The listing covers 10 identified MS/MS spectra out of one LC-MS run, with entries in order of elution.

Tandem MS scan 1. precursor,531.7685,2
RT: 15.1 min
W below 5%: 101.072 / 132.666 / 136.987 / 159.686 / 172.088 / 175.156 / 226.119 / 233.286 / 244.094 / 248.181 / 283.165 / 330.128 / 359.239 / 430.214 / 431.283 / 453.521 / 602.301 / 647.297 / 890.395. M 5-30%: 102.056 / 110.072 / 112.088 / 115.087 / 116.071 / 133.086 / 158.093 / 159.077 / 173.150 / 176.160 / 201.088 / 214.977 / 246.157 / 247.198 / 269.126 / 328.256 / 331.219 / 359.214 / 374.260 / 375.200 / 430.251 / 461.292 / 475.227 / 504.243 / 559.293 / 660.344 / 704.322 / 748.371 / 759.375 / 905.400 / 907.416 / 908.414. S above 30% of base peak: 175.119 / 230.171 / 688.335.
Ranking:
  [TMT6plex]-EAEEAER | very high, 99%
Annotation: [(102.056, "imm(E)"), (112.088, "imm(R-NH3)"), (158.093, "y1-NH3+"), (175.119, "y1+"), (230.171, "intact tag"), (330.128, "int. AEE"), (331.219, "a1+"), (359.214, "b1+"), (375.200, "y3+"), (430.251, "b2+"), (504.243, "y4+"), (559.293, "b3+"), (660.344, "a4+"), (688.335, "b4+"), (704.322, "y6+"), (759.375, "b5+")]

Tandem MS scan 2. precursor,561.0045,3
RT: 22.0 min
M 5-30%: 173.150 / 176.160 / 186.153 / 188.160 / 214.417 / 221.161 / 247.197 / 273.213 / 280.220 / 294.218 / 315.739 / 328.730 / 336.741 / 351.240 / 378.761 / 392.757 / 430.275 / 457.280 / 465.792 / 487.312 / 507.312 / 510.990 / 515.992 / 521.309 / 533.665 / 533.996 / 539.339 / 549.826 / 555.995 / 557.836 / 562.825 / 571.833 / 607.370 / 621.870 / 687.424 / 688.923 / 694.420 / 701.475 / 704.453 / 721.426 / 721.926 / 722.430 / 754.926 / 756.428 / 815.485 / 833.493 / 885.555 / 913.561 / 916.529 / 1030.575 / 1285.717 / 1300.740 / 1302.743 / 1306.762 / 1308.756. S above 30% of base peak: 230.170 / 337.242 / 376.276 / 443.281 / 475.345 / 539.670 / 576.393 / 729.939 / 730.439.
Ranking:
  [TMT6plex]-K[TMT6plex]NM[Oxidation]EQTVK[TMT6plex] | very high, 99%
Annotation: [(230.170, "intact tag"), (294.218, "b1++"), (351.240, "b2++"), (376.276, "y1+"), (475.345, "y2+"), (539.670, "prec-CH4SO+++"), (576.393, "y3+"), (687.424, "y4-NH3+"), (701.475, "b2+"), (704.453, "y4+"), (815.485, "y5-H2O+"), (833.493, "y5+"), (916.529, "y6-CH4SO+"), (1030.575, "y7-CH4SO+")]

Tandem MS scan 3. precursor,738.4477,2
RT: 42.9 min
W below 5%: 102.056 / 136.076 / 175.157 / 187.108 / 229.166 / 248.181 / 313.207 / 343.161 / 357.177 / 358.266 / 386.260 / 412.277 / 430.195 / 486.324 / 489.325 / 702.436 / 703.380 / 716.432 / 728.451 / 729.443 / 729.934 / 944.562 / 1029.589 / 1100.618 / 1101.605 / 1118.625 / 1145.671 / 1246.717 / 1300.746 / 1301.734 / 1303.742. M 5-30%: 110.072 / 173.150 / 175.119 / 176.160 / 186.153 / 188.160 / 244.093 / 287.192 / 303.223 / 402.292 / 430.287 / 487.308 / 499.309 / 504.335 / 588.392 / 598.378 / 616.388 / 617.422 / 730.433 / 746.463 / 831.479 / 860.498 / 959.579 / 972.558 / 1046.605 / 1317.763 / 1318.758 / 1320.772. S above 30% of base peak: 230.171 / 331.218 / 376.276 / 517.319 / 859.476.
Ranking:
  [TMT6plex]-TVSVNEIQK[TMT6plex] | very high, 99%
Annotation: [(102.056, "imm(E)"), (187.108, "int. VS"), (230.171, "intact tag"), (244.093, "int. NE"), (303.223, "a1+"), (331.218, "b1+"), (343.161, "int. VNE"), (357.177, "int. NEI"), (358.266, "y1-H2O+"), (376.276, "y1+"), (402.292, "a2+"), (412.277, "b2-H2O+"), (430.195, "int. SVNE"), (430.287, "b2+"), (486.324, "y2-H2O+"), (487.308, "y2-NH3+"), (489.325, "a3+"), (499.309, "b3-H2O+"), (504.335, "y2+"), (517.319, "b3+"), (588.392, "a4+"), (598.378, "b4-H2O+"), (616.388, "b4+"), (617.422, "y3+"), (702.436, "a5+"), (728.451, "y4-H2O+"), (729.443, "prec-H2O++"), (729.934, "prec-NH3++"), (730.433, "b5+"), (746.463, "y4+"), (831.479, "a6+"), (859.476, "b6+"), (860.498, "y5+"), (944.562, "a7+"), (959.579, "y6+"), (972.558, "b7+"), (1029.589, "y7-NH3+"), (1046.605, "y7+"), (1100.618, "b8+"), (1145.671, "y8+")]

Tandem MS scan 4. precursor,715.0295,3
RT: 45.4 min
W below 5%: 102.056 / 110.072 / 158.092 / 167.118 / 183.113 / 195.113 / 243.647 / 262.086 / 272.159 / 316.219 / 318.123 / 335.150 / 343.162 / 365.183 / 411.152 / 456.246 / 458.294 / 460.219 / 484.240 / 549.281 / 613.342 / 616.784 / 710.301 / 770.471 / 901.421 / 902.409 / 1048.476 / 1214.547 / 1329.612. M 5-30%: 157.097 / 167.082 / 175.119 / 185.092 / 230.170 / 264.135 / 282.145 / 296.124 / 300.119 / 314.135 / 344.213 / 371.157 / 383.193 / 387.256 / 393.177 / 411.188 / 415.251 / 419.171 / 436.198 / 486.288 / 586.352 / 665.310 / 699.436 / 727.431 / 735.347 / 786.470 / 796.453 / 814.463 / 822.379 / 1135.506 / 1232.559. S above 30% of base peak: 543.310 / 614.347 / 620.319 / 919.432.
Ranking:
  [TMT6plex]-NAAGAISPPSEPSDAITC[Carbamidomethyl]R | very high, 99%
Annotation: [(102.056, "imm(E)"), (157.097, "int. SP-CO"), (158.092, "y1-NH3+"), (167.082, "int. SP-H2O"), (167.118, "int. PP-CO"), (175.119, "y1+"), (185.092, "int. SP"), (195.113, "int. PP"), (230.170, "intact tag"), (262.086, "int. TC[Carbamidomethyl]"), (264.135, "int. SPP-H2O"), (272.159, "int. AIS"), (282.145, "int. SPP"), (296.124, "int. PSE-H2O"), (300.119, "int. PSD"), (314.135, "int. PSE"), (316.219, "a1+"), (318.123, "y2-NH3+"), (335.150, "y2+"), (344.213, "b1+"), (371.157, "int. PSDA"), (387.256, "a2+"), (411.188, "int. PPSE"), (415.251, "b2+"), (419.171, "y3-NH3+"), (436.198, "y3+"), (458.294, "a3+"), (460.219, "y8++"), (484.240, "int. PSDAI"), (486.288, "b3+"), (543.310, "b4+"), (549.281, "y4+"), (586.352, "a5+"), (614.347, "b5+"), (616.784, "y11++"), (620.319, "y5+"), (665.310, "y12++"), (699.436, "a6+"), (727.431, "b6+"), (735.347, "y6+"), (786.470, "a7+"), (796.453, "b7-H2O+"), (814.463, "b7+"), (822.379, "y7+"), (901.421, "y8-H2O+"), (902.409, "y8-NH3+"), (919.432, "y8+"), (1048.476, "y9+"), (1135.506, "y10+"), (1214.547, "y11-H2O+"), (1232.559, "y11+"), (1329.612, "y12+")]

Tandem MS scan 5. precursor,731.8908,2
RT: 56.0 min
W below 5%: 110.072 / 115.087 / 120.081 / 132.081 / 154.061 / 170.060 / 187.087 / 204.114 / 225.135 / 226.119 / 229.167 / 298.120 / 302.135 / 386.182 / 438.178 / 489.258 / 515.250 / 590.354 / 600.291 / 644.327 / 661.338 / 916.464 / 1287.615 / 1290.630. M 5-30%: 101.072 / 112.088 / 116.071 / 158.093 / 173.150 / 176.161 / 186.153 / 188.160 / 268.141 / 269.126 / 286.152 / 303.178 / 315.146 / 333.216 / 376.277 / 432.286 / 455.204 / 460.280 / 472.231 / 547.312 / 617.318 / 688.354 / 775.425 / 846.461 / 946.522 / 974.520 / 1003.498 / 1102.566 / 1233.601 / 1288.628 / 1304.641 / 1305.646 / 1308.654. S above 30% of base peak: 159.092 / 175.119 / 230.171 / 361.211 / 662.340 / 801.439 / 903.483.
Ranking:
  [TMT6plex]-MVSDIAGAWQR | very high, 99%
Annotation: [(101.072, "imm(Q)"), (112.088, "imm(R-NH3)"), (158.093, "y1-NH3+"), (159.092, "imm(W)"), (175.119, "y1+"), (230.171, "intact tag"), (286.152, "y2-NH3+"), (302.135, "int. VSD"), (303.178, "y2+"), (315.146, "int. WQ"), (333.216, "a1+"), (361.211, "b1+"), (386.182, "int. AWQ"), (432.286, "a2+"), (460.280, "b2+"), (472.231, "y3-NH3+"), (489.258, "y3+"), (547.312, "b3+"), (600.291, "y5-NH3+"), (617.318, "y5+"), (644.327, "b4-H2O+"), (662.340, "b4+"), (688.354, "y6+"), (775.425, "b5+"), (801.439, "y7+"), (846.461, "b6+"), (903.483, "b7+"), (916.464, "y8+"), (946.522, "a8+"), (974.520, "b8+"), (1003.498, "y9+"), (1102.566, "y10+")]

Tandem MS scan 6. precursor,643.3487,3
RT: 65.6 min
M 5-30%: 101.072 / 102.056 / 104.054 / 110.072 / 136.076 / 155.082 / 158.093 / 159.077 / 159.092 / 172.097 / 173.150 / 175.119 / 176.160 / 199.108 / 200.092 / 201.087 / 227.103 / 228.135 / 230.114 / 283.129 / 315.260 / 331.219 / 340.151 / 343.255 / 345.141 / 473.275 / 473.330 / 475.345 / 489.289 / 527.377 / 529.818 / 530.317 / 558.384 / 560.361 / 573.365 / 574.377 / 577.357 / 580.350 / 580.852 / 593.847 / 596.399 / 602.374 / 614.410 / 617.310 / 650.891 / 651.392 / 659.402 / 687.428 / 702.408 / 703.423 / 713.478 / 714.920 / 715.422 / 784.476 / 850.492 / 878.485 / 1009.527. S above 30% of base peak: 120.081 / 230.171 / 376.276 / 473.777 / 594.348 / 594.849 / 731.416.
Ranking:
  [TMT6plex]-TGTLEFMAPEM[Oxidation]VK[TMT6plex] | high, 90%
  [TMT6plex]-TGTLEFM[Oxidation]APEMVK[TMT6plex] | very low, 5%
The peaks do not settle the modification site.
Annotation for the leading candidate: [(102.056, "imm(E)"), (104.054, "imm(M)"), (120.081, "imm(F)"), (230.171, "intact tag"), (331.219, "b1+"), (376.276, "y1+"), (475.345, "y2+"), (489.289, "b3+"), (558.384, "y3-CH4SO+"), (574.377, "a4+"), (602.374, "b4+"), (687.428, "y4-CH4SO+"), (703.423, "a5+"), (731.416, "b5+"), (784.476, "y5-CH4SO+"), (850.492, "a6+"), (878.485, "b6+"), (1009.527, "b7+")]

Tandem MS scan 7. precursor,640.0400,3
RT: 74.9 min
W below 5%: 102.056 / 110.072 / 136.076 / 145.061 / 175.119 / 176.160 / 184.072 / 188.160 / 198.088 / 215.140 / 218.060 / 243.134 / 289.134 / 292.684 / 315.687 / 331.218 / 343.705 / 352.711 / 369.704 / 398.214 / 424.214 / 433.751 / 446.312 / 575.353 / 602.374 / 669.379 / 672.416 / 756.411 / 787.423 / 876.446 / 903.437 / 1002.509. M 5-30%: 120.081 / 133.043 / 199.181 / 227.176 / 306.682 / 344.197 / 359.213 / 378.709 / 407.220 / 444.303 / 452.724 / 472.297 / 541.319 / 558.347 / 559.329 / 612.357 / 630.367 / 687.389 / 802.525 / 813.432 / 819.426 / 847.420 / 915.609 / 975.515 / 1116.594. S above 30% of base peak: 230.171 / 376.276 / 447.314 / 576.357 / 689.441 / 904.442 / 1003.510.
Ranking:
  [TMT6plex]-EISAGC[Carbamidomethyl]GVLLIEAK[TMT6plex] | high, 90%
Annotation: [(102.056, "imm(E)"), (133.043, "imm(C(cam))"), (199.181, "int. LL-CO"), (215.140, "int. IE-CO"), (218.060, "int. GC[Carbamidomethyl]"), (227.176, "int. LL"), (230.171, "intact tag"), (243.134, "int. IE"), (331.218, "a1+"), (359.213, "b1+"), (376.276, "y1+"), (444.303, "a2+"), (447.314, "y2+"), (472.297, "b2+"), (541.319, "b3-H2O+"), (558.347, "y3-H2O+"), (559.329, "b3+"), (576.357, "y3+"), (602.374, "a4+"), (612.357, "b4-H2O+"), (630.367, "b4+"), (669.379, "b5-H2O+"), (672.416, "y4-NH3+"), (687.389, "b5+"), (689.441, "y4+"), (802.525, "y5+"), (819.426, "a6+"), (847.420, "b6+"), (876.446, "a7+"), (904.442, "b7+"), (915.609, "y6+"), (975.515, "a8+"), (1003.510, "b8+"), (1116.594, "b9+")]

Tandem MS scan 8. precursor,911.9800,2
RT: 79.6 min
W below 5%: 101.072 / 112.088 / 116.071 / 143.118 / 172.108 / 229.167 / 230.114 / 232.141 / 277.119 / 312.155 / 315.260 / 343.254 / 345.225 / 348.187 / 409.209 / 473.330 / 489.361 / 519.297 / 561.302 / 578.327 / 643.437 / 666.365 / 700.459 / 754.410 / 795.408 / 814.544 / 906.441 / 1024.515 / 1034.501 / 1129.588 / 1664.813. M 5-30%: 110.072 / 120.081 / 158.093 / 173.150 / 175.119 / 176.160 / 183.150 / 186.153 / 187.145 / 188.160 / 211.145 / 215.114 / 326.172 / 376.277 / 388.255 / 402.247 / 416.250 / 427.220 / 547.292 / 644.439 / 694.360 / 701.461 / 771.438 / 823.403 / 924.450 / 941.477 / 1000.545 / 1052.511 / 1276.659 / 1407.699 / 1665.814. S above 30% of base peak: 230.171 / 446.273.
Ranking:
  [TMT6plex]-WMFETQPLDTLGR | very high, 99%
Annotation: [(101.072, "imm(Q)"), (112.088, "imm(R-NH3)"), (120.081, "imm(F)"), (158.093, "y1-NH3+"), (175.119, "y1+"), (183.150, "int. PL-CO"), (211.145, "int. PL"), (215.114, "y2-NH3+"), (230.114, "int. TQ"), (230.171, "intact tag"), (232.141, "y2+"), (277.119, "int. FE"), (326.172, "int. PLD"), (345.225, "y3+"), (388.255, "a1+"), (416.250, "b1+"), (427.220, "int. PLDT"), (446.273, "y4+"), (519.297, "a2+"), (547.292, "b2+"), (561.302, "y5+"), (666.365, "a3+"), (694.360, "b3+"), (754.410, "y7-NH3+"), (771.438, "y7+"), (795.408, "a4+"), (823.403, "b4+"), (906.441, "b5-H2O+"), (924.450, "b5+"), (1000.545, "y9+"), (1024.515, "a6+"), (1034.501, "b6-H2O+"), (1052.511, "b6+"), (1129.588, "y10+"), (1276.659, "y11+"), (1407.699, "y12+")]

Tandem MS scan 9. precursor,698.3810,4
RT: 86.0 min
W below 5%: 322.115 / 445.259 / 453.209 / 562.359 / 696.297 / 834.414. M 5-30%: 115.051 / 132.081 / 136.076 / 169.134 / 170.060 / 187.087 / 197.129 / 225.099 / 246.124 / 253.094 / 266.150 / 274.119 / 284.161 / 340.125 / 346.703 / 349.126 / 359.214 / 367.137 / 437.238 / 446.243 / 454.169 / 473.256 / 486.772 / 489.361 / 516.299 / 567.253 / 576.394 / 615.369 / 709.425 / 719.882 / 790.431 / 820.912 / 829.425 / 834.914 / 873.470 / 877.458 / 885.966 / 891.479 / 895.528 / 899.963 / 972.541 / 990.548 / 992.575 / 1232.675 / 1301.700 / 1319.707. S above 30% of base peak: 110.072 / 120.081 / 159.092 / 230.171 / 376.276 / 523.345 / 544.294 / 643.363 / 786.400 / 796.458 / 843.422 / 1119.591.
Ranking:
  [TMT6plex]-ENAVFTVELSHDNIPVSWFK[TMT6plex] | very high, 99%
Annotation: [(110.072, "imm(H)"), (120.081, "imm(F)"), (159.092, "imm(W)"), (169.134, "int. PV-CO"), (197.129, "int. PV"), (225.099, "int. SH"), (230.171, "intact tag"), (246.124, "int. SW-CO"), (253.094, "int. HD"), (266.150, "int. PVS-H2O"), (274.119, "int. SW"), (284.161, "int. PVS"), (322.115, "int. SHD-H2O"), (340.125, "int. SHD"), (346.703, "y3-NH3++"), (359.214, "b1+"), (367.137, "int. HDN"), (376.276, "y1+"), (445.259, "a2+"), (453.209, "int. LSHD"), (454.169, "int. SHDN"), (473.256, "b2+"), (516.299, "a3+"), (523.345, "y2+"), (544.294, "b3+"), (615.369, "a4+"), (643.363, "b4+"), (709.425, "y3+"), (719.882, "b11-H2O++"), (786.400, "b12++"), (790.431, "b5+"), (796.458, "y4+"), (834.414, "b13-H2O++"), (834.914, "b13-NH3++"), (843.422, "b13++"), (873.470, "b6-H2O+"), (891.479, "b6+"), (895.528, "y5+"), (899.963, "b14++"), (972.541, "b7-H2O+"), (990.548, "b7+"), (992.575, "y6+"), (1119.591, "b8+"), (1232.675, "b9+"), (1301.700, "b10-H2O+"), (1319.707, "b10+")]

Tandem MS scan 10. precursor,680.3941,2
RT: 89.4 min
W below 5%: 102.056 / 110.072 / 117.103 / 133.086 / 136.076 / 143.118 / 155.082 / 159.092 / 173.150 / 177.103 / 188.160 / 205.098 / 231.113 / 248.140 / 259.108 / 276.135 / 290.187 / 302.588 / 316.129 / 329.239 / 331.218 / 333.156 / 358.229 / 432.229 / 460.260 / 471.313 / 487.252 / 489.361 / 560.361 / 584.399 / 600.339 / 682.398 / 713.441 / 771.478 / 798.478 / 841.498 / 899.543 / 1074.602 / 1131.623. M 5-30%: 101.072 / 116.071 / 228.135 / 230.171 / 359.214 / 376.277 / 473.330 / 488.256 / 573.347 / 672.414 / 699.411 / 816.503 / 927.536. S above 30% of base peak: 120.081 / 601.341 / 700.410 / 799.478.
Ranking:
  [TMT6plex]-EELVVQFGIP | very high, 99%
Annotation: [(101.072, "imm(Q)"), (102.056, "imm(E)"), (116.071, "y1+"), (120.081, "imm(F)"), (177.103, "int. FG-CO"), (205.098, "int. FG"), (228.135, "int. VQ"), (230.171, "intact tag"), (248.140, "int. QF-CO"), (276.135, "int. QF"), (331.218, "a1+"), (333.156, "int. QFG"), (359.214, "b1+"), (460.260, "a2+"), (488.256, "b2+"), (573.347, "a3+"), (601.341, "b3+"), (672.414, "a4+"), (682.398, "b4-H2O+"), (700.410, "b4+"), (771.478, "a5+"), (799.478, "b5+"), (899.543, "a6+"), (927.536, "b6+"), (1074.602, "b7+"), (1131.623, "b8+")]
Probable co-eluting peptide: [TMT6plex]-QIIEQLSSGFFSPK[TMT6plex] (3+, m/z 680.39): y1+ 376.277, b2+ 471.313, y2+ 473.330, y3+ 560.361, b3+ 584.399, b4+ 713.441, b5+ 841.498

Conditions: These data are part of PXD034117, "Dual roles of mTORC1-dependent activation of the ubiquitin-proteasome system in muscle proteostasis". This sample is of Mus musculus origin. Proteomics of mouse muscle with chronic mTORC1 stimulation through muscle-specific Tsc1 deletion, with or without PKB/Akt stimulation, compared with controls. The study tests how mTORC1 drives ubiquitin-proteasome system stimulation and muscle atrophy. Sample details: material: skeletal muscle. Proteolysis: trypsin. Mass spectrometer used: Q Exactive HF.